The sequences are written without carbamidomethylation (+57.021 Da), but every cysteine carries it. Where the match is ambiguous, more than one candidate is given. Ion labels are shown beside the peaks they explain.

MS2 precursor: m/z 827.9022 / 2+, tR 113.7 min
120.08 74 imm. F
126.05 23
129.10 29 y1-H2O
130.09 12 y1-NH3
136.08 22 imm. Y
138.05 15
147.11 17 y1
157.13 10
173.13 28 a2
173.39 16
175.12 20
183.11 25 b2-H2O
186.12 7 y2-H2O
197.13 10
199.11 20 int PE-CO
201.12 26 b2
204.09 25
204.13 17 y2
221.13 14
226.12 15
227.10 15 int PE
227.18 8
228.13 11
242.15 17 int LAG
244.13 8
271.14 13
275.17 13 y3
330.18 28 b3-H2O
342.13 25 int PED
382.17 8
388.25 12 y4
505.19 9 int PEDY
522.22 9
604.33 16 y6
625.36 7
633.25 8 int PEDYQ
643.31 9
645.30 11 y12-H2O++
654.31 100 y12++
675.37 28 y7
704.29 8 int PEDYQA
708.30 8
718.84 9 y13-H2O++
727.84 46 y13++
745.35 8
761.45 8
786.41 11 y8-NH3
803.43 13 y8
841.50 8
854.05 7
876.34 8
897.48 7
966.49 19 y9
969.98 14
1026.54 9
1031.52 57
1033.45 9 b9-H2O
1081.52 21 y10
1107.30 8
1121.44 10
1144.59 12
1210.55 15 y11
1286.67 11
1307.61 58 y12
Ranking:
#1 VTFPEDYQATDLAGK | 0.99
Mods: none
Elemental formula: C74H111N17O26
Mass error: +0.7 ppm
Cleavages seen: 12 of 14
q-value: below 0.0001
Measured neutral mass: 1653.790 Da

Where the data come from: Proteins were proteolysed with trypsin. Fragment spectra were generated by HCD and measured on Orbitrap Fusion.